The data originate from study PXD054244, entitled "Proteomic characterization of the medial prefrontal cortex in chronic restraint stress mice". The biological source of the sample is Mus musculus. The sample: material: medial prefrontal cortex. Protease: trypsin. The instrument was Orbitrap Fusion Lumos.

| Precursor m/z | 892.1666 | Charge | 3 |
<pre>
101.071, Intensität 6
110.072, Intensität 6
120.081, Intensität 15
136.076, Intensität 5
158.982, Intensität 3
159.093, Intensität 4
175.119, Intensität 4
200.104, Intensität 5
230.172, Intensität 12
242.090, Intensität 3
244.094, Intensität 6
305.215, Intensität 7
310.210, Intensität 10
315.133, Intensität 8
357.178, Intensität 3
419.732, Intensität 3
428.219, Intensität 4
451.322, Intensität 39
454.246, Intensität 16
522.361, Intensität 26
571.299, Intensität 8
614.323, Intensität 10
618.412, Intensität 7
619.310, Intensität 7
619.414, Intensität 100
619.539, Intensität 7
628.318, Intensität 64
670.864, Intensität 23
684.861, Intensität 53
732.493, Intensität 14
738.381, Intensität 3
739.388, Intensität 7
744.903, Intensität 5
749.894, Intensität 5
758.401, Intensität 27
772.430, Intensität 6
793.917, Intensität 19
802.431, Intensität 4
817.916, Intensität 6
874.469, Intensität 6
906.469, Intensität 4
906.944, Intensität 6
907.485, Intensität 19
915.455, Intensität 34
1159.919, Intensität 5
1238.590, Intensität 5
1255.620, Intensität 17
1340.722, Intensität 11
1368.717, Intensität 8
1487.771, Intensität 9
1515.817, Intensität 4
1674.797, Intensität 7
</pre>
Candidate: [TMTpro]-RTETDFSNLFAQDLLPAK[TMTpro] (confident)
PTMs: a TMTpro tag on the N-terminus and a TMTpro tag on K18 | Chemical formula: C108[13C]14H194N26[15N]4O36 | Source protein: Glutamate decarboxylase 1 (Gad1, P48318) | Taxon: Mus musculus | Stretches of unproven order: R1-D5, F6-S7, Q12-D13
Ions assigned:
| m/z | ion |
|---|---|
| 619.414 | y3 |
| 628.318 | b8 2+ |
| 684.861 | b9 2+ |
| 451.322 | y1 |
| 915.455 | b13 2+ |
| 758.401 | b10 2+ |
| 522.361 | y2 |
| 793.917 | b11 2+ |
| 907.485 | b5 |
| 1255.620 | b8 |
| 454.246 | b5 2+ |
| 120.081 | immonium F |
| 732.493 | y4 |
| 1340.722 | a9 |
| 310.210 | y3 2+ |
| 315.133 | AQD internal |
| 1368.717 | b9 |
| 571.299 | b7 2+ |
| 305.215 | cleaved tag |
| 619.310 | b8-H2O 2+ |
| 906.944 | b13-NH3 2+ |
| 101.071 | immonium Q |
| 244.094 | QD internal |
| 1238.590 | b8-NH3 |
| 200.104 | AQ internal |
| 428.219 | AQDL internal |
| 357.178 | QDL internal |